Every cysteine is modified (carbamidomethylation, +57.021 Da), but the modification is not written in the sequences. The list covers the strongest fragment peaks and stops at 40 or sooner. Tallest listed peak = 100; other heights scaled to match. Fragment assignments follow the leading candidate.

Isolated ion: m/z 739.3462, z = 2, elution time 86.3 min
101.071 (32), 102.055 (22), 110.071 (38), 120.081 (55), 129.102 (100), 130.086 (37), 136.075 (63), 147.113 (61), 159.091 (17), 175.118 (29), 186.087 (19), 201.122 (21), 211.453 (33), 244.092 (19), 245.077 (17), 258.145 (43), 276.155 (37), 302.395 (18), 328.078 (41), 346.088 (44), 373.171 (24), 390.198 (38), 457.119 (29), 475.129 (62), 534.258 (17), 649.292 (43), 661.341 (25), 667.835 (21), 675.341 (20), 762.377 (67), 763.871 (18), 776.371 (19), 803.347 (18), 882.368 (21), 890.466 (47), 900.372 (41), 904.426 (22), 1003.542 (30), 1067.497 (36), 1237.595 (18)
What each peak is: y1 (147.113), y2 (276.155), y3 (390.198), y5 (675.341), y6 (762.377), y7 (890.466), y8 (1003.542), y11++ (667.835), b3 (346.088), b4 (475.129), b7 (803.347), y1-H2O (129.102), y1-NH3 (130.086), y2-H2O (258.145), y3-NH3 (373.171), b3-H2O (328.078), b4-H2O (457.119), int(NE) (244.092), int(DE) (245.077), immonium E (102.055), immonium W (159.091)
First choice: (fo)-DSDELKSWVNEK
Assignment confidence: strong, 85%
Mods: formylation on the N-terminus; Elemental formula: C63H96N16O25; Calculated mass: 1476.6733 Da; Precursor error: +3.1 ppm; Share of listed intensity explained: 58%; Cleavages seen: 9 of 11; Observed mass: 1476.678 Da; Stretches of unproven order: S2-D3, W8-V9

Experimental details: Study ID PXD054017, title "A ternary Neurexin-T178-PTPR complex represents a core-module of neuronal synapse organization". The study covers Mus musculus and Rattus norvegicus. Peptides were produced with trypsin as the protease. Fragmentation by HCD.